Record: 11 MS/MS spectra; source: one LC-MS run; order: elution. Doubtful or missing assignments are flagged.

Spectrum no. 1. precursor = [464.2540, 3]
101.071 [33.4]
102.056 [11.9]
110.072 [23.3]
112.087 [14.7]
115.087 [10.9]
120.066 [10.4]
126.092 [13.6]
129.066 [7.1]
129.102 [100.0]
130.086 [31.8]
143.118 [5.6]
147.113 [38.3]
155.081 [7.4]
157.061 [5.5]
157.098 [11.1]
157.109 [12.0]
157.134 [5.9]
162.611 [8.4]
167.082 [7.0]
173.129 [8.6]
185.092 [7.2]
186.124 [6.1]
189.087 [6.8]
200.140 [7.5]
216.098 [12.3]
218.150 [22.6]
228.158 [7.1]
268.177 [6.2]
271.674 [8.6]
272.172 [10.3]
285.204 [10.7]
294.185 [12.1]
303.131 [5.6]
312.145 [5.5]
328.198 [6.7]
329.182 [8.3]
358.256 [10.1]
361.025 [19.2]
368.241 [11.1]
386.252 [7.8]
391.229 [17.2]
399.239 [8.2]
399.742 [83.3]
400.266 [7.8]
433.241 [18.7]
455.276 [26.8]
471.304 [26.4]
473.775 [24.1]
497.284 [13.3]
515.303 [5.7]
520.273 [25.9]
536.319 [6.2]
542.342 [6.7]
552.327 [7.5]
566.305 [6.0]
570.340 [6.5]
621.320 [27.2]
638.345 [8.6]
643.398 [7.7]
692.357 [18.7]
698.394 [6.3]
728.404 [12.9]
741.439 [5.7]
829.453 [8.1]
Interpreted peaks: 147.11 -> y1 | 218.15 -> y2 | 433.24 -> y4 | 520.27 -> y5 | 621.32 -> y6 | 692.36 -> y7 | 285.20 -> b2 | 386.25 -> b3 | 570.34 -> b5 | 698.39 -> b6 | 129.10 -> y1-H2O | 130.09 -> y1-NH3 | 200.14 -> y2-H2O | 328.20 -> y3-H2O | 329.18 -> y3-NH3 | 268.18 -> b2-NH3 | 368.24 -> b3-H2O | 552.33 -> b5-H2O | 358.26 -> a3 | 542.34 -> a5 | 303.13 -> int. SSQ | 101.07 -> imm Q | 112.09 -> imm R-NH3
Assignment: RKTPSQATSSQAK with an M+1 precursor
Reliability: firm, 99%
Modified residues: none
Elemental formula: C56H100N20O21
Source protein: Membrane-bound acylglycerophosphatidylinositol O-acyltransferase MBOAT7 (Mboat7, Q8CHK3)
Location: 455-467
Protein's organism: Mus musculus
Residues the ladder does not order: R1-K2, P4-S5, S10-Q11

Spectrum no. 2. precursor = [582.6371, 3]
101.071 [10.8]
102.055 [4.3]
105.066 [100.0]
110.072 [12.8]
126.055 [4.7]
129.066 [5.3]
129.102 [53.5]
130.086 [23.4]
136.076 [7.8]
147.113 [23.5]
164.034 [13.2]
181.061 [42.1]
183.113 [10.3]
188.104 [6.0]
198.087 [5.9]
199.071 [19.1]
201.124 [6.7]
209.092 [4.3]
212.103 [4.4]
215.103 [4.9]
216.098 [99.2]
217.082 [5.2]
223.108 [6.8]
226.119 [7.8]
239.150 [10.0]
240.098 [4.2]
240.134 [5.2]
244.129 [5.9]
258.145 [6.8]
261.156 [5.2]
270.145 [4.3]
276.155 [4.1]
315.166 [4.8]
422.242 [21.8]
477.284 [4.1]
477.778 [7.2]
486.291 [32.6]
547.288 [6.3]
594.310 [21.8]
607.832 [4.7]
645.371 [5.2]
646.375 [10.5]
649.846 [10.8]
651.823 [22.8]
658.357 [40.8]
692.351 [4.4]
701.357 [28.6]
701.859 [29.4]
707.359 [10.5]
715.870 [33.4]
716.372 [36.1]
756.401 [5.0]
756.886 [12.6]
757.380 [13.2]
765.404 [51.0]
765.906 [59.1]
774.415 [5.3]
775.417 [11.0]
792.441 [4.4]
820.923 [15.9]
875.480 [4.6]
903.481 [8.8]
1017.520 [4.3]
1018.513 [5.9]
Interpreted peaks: 147.11 -> y1 | 276.16 -> y2 | 486.29 -> y8++ | 607.83 -> y10++ | 658.36 -> y11++ | 715.87 -> y12++ | 765.40 -> y13++ | 216.10 -> b2 | 315.17 -> b3 | 129.10 -> y1-H2O | 130.09 -> y1-NH3 | 258.15 -> y2-H2O | 477.28 -> y8-H2O++ | 477.78 -> y8-NH3++ | 649.85 -> y11-NH3++ | 707.36 -> y12-NH3++ | 756.40 -> y13-H2O++ | 756.89 -> y13-NH3++ | 820.92 -> y14-NH3++ | 198.09 -> b2-H2O | 199.07 -> b2-NH3 | 188.10 -> a2 | 101.07 -> imm Q | 102.06 -> imm E | 716.37 -> y12++ 13C | 765.91 -> y13++ 13C
Assignment: SQVDTQDQARRLAEK with an M+1 precursor
Reliability: firm, 99%
Modified residues: none
Elemental formula: C70H121N25O27
Source protein: Probable arginine--tRNA ligase, mitochondrial (Rars2, Q3U186)
Location: 57-71
Protein's organism: Mus musculus
Residues the ladder does not order: S1-Q2, Q6-D7, Q8-A13

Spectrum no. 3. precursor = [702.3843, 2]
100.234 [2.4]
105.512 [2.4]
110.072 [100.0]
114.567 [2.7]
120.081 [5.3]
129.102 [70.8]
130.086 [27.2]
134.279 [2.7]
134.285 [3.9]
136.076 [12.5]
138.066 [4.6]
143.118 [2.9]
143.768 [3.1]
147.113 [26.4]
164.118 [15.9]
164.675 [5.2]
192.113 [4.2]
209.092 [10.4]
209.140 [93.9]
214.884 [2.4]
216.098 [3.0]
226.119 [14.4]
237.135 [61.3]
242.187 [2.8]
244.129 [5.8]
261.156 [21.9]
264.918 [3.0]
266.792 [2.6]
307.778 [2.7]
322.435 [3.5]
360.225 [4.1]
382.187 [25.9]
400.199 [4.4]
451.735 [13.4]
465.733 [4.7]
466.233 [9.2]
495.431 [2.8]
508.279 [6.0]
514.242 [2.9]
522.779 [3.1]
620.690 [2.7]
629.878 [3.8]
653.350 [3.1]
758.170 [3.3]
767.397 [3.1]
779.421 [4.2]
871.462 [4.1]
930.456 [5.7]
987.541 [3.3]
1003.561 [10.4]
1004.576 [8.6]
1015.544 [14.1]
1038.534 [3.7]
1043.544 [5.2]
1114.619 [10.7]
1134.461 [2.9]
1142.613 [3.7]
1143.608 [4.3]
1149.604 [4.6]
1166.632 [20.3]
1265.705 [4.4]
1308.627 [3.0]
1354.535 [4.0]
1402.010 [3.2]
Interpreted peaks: 147.11 -> y1 | 261.16 -> y2 | 360.23 -> y3 | 1003.56 -> y8 | 1166.63 -> y9 | 1265.71 -> y10 | 237.14 -> b2 | 400.20 -> b3 | 653.35 -> b5 | 767.40 -> b6 | 930.46 -> b7 | 465.73 -> b7++ | 1043.54 -> b8 | 1142.61 -> b9 | 129.10 -> y1-H2O | 130.09 -> y1-NH3 | 244.13 -> y2-NH3 | 1149.60 -> y9-NH3 | 382.19 -> b3-H2O | 209.14 -> a2 | 1015.54 -> a8 | 1114.62 -> a9 | 110.07 -> imm H | 136.08 -> imm Y | 466.23 -> b7++ 13C | 1143.61 -> b9 13C
Assignment: HVYPRNYIVNK with an M+1 precursor
Reliability: firm, 99%
Modified residues: none
Elemental formula: C65H99N19O16
Source protein: Acyl-coenzyme A diphosphatase NUDT19 (Nudt19, P11930)
Location: 341-351
Protein's organism: Mus musculus
Residues the ladder does not order: P4-R5

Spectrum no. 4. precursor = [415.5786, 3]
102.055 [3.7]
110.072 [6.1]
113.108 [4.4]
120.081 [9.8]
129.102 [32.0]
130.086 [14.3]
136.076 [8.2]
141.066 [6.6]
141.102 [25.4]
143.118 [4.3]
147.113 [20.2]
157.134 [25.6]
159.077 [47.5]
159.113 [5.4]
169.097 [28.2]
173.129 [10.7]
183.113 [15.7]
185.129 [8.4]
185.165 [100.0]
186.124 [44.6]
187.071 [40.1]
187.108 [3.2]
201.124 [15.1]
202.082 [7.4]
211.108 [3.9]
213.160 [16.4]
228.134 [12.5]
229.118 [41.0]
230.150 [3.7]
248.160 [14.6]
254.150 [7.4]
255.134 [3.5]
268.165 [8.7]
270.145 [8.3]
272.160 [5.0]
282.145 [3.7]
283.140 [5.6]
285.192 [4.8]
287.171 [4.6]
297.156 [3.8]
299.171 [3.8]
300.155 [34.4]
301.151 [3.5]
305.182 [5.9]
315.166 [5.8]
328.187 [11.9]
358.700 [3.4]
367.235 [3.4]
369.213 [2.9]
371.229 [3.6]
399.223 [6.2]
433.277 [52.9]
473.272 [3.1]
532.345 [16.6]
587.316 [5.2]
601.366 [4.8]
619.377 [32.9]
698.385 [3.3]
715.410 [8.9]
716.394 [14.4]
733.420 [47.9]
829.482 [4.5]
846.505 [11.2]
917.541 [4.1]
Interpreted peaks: 147.11 -> y1 | 248.16 -> y2 | 433.28 -> y3 | 532.35 -> y4 | 619.38 -> y5 | 733.42 -> y6 | 846.51 -> y7 | 917.54 -> y8 | 213.16 -> b2 | 328.19 -> b3 | 399.22 -> b4 | 129.10 -> y1-H2O | 130.09 -> y1-NH3 | 230.15 -> y2-H2O | 601.37 -> y5-H2O | 715.41 -> y6-H2O | 716.39 -> y6-NH3 | 358.70 -> y6-NH3++ | 829.48 -> y7-NH3 | 185.17 -> a2 | 371.23 -> a4 | 157.13 -> int. AL-CO | 159.08 -> int. DA-CO | 159.11 -> int. SV-CO | 169.10 -> int. SV-H2O | 185.13 -> int. AL | 187.07 -> int. DA | 187.11 -> int. SV | 201.12 -> int. LD-CO | 202.08 -> int. NS | 228.13 -> int. LN | 229.12 -> int. LD | 283.14 -> int. NSV-H2O | 285.19 -> int. VK[Carbamidomethyl] | 287.17 -> int. K[Carbamidomethyl]T | 297.16 -> int. LNS-H2O | 299.17 -> int. ALN | 300.16 -> int. LDA | 301.15 -> int. NSV | 315.17 -> int. LNS | 473.27 -> int. SVK[Carbamidomethyl]T
Assignment: VLDALNSVK[Carbamidomethyl]TK
Reliability: fair, 75%
Close rivals: anything else [speculative, 25%]

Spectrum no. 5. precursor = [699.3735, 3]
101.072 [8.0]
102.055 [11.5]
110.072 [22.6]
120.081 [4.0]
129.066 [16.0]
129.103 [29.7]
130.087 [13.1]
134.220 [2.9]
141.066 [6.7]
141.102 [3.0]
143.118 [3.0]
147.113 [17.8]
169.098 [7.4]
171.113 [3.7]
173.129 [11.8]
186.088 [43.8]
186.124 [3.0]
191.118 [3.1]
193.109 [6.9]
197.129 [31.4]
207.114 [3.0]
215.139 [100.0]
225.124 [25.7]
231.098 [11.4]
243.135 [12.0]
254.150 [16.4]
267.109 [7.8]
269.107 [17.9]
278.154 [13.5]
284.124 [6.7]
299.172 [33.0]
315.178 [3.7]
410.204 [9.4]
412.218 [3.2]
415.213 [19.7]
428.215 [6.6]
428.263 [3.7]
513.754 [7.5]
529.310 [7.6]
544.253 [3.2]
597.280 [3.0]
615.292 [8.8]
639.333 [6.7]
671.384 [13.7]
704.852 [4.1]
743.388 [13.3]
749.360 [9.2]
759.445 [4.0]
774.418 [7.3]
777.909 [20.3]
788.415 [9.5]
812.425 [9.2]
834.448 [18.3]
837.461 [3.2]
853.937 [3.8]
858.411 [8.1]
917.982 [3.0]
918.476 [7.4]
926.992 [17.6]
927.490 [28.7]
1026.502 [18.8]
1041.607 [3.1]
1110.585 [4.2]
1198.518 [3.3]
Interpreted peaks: 147.11 -> y1 | 278.15 -> y2 | 415.21 -> y3 | 544.25 -> y4 | 615.29 -> y5 | 743.39 -> y6 | 858.41 -> y7 | 1026.50 -> y9 | 513.75 -> y9++ | 777.91 -> y14++ | 834.45 -> y15++ | 926.99 -> y17++ | 243.14 -> b2 | 428.22 -> b4 | 129.10 -> y1-H2O | 130.09 -> y1-NH3 | 597.28 -> y5-H2O | 917.98 -> y17-H2O++ | 918.48 -> y17-NH3++ | 225.12 -> b2-H2O | 410.20 -> b4-H2O | 837.46 -> b8-H2O | 102.06 -> a1 | 215.14 -> a2 | 141.10 -> int. PA-CO | 143.12 -> int. LG-CO | 169.10 -> int. PA | 171.11 -> int. LG | 186.09 -> int. GQ | 267.11 -> int. EH | 269.11 -> int. HM | 284.12 -> int. PAD | 299.17 -> int. LGQ | 315.18 -> int. GTR | 412.22 -> int. PADK | 428.26 -> int. IGTR | 101.07 -> imm Q | 110.07 -> imm H | 927.49 -> y17++ 13C
Assignment: ELGQIGTRLTPADKAEHMK with an M+1 precursor
Reliability: firm, 99%
Modified residues: none
Elemental formula: C89H151N27O29S
Source protein: Lipid droplet-regulating VLDL assembly factor AUP1 (Aup1, P70295)
Location: 251-269
Protein's organism: Mus musculus
Residues the ladder does not order: E1-L2, G3-Q4, G6-T10, P11-A12

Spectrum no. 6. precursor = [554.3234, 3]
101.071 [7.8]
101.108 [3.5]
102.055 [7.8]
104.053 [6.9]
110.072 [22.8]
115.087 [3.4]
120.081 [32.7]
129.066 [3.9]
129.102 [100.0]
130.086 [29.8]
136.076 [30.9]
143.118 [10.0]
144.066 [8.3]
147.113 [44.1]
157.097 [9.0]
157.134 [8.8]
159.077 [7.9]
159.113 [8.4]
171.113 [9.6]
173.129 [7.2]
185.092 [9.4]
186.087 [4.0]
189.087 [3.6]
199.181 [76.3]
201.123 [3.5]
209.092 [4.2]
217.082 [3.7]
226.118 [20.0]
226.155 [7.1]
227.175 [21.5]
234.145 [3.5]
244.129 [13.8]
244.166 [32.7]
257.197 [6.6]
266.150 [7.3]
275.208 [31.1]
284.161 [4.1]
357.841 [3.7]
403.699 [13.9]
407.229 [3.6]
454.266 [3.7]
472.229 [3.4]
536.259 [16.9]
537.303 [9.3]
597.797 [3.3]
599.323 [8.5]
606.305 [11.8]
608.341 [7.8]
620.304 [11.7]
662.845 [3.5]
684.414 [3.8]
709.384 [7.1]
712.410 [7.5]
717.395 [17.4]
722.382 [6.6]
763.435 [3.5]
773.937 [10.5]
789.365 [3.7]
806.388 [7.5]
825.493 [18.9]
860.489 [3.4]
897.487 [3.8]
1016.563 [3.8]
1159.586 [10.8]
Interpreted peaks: 147.11 -> y1 | 275.21 -> y2 | 537.30 -> y4 | 608.34 -> y5 | 722.38 -> y6 | 717.40 -> y13++ | 773.94 -> y14++ | 227.18 -> b2 | 825.49 -> b8 | 129.10 -> y1-H2O | 130.09 -> y1-NH3 | 257.20 -> y2-H2O | 199.18 -> a2 | 101.11 -> imm K | 120.08 -> imm F
Assignment: LLLSRGANINAFDKK with an M+1 precursor
Reliability: firm, 99%
Modified residues: none
Elemental formula: C74H126N22O21
Source protein: Serine/threonine-protein phosphatase 6 regulatory ankyrin repeat subunit A (Ankrd28, Q505D1)
Location: 158-172
Protein's organism: Mus musculus
Residues the ladder does not order: L3-N8, F12-D13

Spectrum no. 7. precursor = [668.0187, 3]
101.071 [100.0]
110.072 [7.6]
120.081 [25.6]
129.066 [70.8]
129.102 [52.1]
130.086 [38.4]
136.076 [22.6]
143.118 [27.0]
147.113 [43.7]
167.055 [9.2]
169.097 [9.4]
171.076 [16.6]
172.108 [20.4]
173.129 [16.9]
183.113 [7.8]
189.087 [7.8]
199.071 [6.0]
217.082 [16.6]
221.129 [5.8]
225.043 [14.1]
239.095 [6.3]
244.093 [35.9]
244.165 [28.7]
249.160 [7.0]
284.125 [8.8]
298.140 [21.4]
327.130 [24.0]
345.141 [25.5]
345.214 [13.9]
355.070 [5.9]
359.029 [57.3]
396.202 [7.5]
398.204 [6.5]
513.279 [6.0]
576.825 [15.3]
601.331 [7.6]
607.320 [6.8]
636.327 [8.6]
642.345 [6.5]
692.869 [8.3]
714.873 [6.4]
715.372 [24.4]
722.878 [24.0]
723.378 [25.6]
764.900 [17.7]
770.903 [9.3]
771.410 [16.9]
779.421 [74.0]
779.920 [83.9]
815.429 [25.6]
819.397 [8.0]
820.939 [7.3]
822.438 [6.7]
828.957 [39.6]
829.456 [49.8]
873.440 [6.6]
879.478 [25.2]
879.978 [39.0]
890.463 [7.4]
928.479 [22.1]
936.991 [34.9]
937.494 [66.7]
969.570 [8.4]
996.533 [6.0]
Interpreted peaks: 147.11 -> y1 | 345.21 -> y3 | 996.53 -> y8 | 576.83 -> y9++ | 722.88 -> y11++ | 779.42 -> y12++ | 828.96 -> y13++ | 879.48 -> y14++ | 936.99 -> y15++ | 129.07 -> b2 | 244.09 -> b3 | 345.14 -> b4 | 129.10 -> y1-H2O | 130.09 -> y1-NH3 | 221.13 -> y4-H2O++ | 770.90 -> y12-NH3++ | 928.48 -> y15-NH3++ | 327.13 -> b4-H2O | 101.07 -> a2 | 189.09 -> int. DT-CO | 199.07 -> int. DT-H2O | 217.08 -> int. DT | 110.07 -> imm H | 136.08 -> imm Y | 723.38 -> y11++ 13C | 771.41 -> y12-NH3++ 13C | 779.92 -> y12++ 13C | 829.46 -> y13++ 13C | 879.98 -> y14++ 13C | 937.49 -> y15++ 13C
Assignment: GADTVIYERLHRMNPTK with an M+1 precursor
Reliability: firm, 99%
Modified residues: none
Elemental formula: C86H141N27O26S
Source protein: Phospholipid-transporting ATPase IC (Atp8b1, Q148W0)
Location: 620-636
Protein's organism: Mus musculus
Residues the ladder does not order: G1-A2, Y7-E8, L10-N14, P15-T16

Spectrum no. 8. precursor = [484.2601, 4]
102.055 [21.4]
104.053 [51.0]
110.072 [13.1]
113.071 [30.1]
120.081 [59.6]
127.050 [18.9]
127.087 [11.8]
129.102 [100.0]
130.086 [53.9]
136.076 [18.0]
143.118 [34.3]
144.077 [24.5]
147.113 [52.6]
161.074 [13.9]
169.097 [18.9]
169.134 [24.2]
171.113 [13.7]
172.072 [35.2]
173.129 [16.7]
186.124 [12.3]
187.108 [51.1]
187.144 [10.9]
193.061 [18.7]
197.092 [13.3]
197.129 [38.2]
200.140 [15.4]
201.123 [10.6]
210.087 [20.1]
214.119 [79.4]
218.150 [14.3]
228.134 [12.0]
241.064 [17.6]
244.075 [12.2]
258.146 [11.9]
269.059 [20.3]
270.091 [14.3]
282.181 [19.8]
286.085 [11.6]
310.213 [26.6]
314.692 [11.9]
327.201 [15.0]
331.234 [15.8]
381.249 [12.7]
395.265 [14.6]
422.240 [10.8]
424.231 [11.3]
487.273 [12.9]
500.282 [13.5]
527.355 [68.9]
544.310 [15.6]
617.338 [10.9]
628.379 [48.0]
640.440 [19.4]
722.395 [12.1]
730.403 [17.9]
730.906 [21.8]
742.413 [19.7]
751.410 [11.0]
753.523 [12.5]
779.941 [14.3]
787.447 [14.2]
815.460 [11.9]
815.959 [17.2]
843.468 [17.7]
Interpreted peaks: 147.11 -> y1 | 628.38 -> y5 | 314.69 -> y5++ | 742.41 -> y6 | 843.47 -> y7 | 422.24 -> y7++ | 730.40 -> y12++ | 487.27 -> y12+++ | 779.94 -> y13++ | 815.46 -> y14++ | 172.07 -> b2 | 129.10 -> y1-H2O | 130.09 -> y1-NH3 | 258.15 -> y2-H2O | 286.09 -> b3-NH3 | 144.08 -> a2 | 102.06 -> imm E | 104.05 -> imm M | 120.08 -> imm F | 730.91 -> y12++ 13C | 815.96 -> y14++ 13C
Assignment: NGMAVARFLETNPRVEK with an M+2 precursor
Reliability: firm, 99%
Modified residues: none
Elemental formula: C83H138N26O25S
Source protein: Cystathionine gamma-lyase (Cth, Q8VCN5)
Location: 271-287
Protein's organism: Mus musculus
Residues the ladder does not order: N1-G2, A6-E10, P13-E16

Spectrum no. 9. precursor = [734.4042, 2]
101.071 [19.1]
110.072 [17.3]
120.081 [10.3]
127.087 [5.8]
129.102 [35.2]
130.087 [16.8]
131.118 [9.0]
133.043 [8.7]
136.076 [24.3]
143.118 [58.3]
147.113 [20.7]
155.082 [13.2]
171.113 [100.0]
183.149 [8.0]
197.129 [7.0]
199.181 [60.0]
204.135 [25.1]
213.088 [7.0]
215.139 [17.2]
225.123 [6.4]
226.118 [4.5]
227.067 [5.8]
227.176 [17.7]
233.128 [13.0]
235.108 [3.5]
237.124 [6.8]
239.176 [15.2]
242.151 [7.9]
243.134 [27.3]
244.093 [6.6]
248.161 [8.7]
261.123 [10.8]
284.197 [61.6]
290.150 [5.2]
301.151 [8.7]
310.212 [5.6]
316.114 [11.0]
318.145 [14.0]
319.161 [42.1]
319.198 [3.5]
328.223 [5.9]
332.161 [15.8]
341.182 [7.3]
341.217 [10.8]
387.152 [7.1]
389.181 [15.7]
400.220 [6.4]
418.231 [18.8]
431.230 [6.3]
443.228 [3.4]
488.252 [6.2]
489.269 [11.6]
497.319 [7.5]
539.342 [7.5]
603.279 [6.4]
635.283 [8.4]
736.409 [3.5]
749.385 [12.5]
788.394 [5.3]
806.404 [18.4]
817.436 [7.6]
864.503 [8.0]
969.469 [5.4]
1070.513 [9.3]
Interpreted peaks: no ion series assigned
Assignment: none found

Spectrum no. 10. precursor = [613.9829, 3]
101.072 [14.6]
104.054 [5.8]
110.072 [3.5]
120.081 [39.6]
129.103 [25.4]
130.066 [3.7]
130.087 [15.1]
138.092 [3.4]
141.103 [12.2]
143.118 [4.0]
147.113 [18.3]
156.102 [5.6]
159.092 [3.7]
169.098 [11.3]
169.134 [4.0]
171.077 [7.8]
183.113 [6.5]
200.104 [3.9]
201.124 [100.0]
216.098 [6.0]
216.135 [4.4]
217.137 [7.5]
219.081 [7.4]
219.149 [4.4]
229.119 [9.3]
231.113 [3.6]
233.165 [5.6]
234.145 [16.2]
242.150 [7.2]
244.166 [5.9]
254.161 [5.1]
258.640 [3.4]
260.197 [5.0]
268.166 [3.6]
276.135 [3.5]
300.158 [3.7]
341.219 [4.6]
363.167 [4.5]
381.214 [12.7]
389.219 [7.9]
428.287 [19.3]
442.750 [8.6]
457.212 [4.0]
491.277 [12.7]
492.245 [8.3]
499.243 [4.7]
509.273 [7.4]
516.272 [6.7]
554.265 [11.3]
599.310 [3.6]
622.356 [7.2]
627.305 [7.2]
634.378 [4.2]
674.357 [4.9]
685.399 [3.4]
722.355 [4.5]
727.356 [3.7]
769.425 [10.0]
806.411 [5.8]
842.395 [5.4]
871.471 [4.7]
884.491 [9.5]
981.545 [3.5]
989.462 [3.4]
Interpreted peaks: 147.11 -> y1 | 234.15 -> y2 | 381.21 -> y3 | 509.27 -> y4 | 622.36 -> y5 | 769.43 -> y6 | 229.12 -> b2 | 727.36 -> b6 | 129.10 -> y1-H2O | 130.09 -> y1-NH3 | 216.14 -> y2-H2O | 492.25 -> y4-NH3 | 201.12 -> a2 | 216.10 -> int. QS | 242.15 -> int. IQ | 254.16 -> int. PR | 276.14 -> int. QF | 363.17 -> int. SQF | 389.22 -> int. QFI | 499.24 -> int. PRMN | 627.31 -> int. PRMNQ | 101.07 -> imm Q | 104.05 -> imm M | 120.08 -> imm F
Assignment: DLPRMNQSQFIQFSK with an M+1 precursor
Reliability: firm, 98%
Modified residues: none
Elemental formula: C81H127N23O24S
Source protein: TBC1 domain family member 8B (Tbc1d8b, A3KGB4)
Location: 982-996
Protein's organism: Mus musculus
Residues the ladder does not order: D1-L2, P3-N6, Q7-Q9

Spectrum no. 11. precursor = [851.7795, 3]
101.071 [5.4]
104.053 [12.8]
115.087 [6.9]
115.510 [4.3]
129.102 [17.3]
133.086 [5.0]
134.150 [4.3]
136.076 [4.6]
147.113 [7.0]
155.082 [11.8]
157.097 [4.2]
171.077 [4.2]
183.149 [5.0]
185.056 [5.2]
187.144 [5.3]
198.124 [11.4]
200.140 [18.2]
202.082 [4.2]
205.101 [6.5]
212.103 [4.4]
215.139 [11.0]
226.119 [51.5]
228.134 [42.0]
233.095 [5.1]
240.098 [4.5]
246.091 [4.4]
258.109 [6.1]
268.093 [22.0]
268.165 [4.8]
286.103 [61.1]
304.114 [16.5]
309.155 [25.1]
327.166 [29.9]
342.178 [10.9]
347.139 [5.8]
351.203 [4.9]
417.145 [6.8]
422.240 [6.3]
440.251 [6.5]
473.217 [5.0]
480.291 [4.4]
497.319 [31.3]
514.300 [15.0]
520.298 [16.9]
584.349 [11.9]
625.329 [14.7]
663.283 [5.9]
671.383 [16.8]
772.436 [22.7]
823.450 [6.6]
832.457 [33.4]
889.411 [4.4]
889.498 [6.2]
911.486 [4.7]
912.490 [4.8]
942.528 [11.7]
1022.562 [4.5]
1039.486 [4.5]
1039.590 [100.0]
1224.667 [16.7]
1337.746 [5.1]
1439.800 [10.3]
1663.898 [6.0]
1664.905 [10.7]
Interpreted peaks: 147.11 -> y1 | 497.32 -> y4 | 584.35 -> y5 | 671.38 -> y6 | 772.44 -> y7 | 942.53 -> y9 | 1039.59 -> y10 | 520.30 -> y10++ | 1224.67 -> y12 | 1337.75 -> y13 | 1663.90 -> y16 | 832.46 -> y16++ | 304.11 -> b3 | 889.41 -> b8 | 129.10 -> y1-H2O | 480.29 -> y4-NH3 | 1022.56 -> y10-NH3 | 823.45 -> y16-H2O++ | 185.06 -> b2-H2O | 286.10 -> b3-H2O | 417.15 -> b4-H2O | 155.08 -> int. PG | 187.14 -> int. TL-CO | 198.12 -> int. PQ-CO | 200.14 -> int. NL-CO | 205.10 -> int. TM-CO | 215.14 -> int. TL | 226.12 -> int. PQ | 228.13 -> int. NL | 233.10 -> int. TM | 246.09 -> int. MN | 268.17 -> int. PGL | 309.16 -> int. PQT-H2O | 327.17 -> int. PQT | 342.18 -> int. NLN | 347.14 -> int. TMN | 440.25 -> int. IPQT | 473.22 -> int. MNLN | 625.33 -> int. PQTLGQ | 101.07 -> imm Q | 104.05 -> imm M | 1664.91 -> y16 13C
Assignment: DSTMNLNIPQTLGQPGLTSSPPRK with an M+1 precursor
Reliability: good, 90%
Modified residues: none
Elemental formula: C108H182N32O37S
Source protein: FYVE, RhoGEF and PH domain-containing protein 4 (Fgd4, Q91ZT5)
Location: 42-65
Protein's organism: Mus musculus
Residues the ladder does not order: D1-T3, M4-I8, P9-T11, G13-Q14, G16-L17, P21-R23

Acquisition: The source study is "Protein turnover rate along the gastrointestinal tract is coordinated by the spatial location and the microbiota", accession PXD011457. This one is from Mus musculus. Experimental condition: fraction: SAX fraction pH 11. The proteins had been digested by trypsin. Acquired with HCD fragmentation.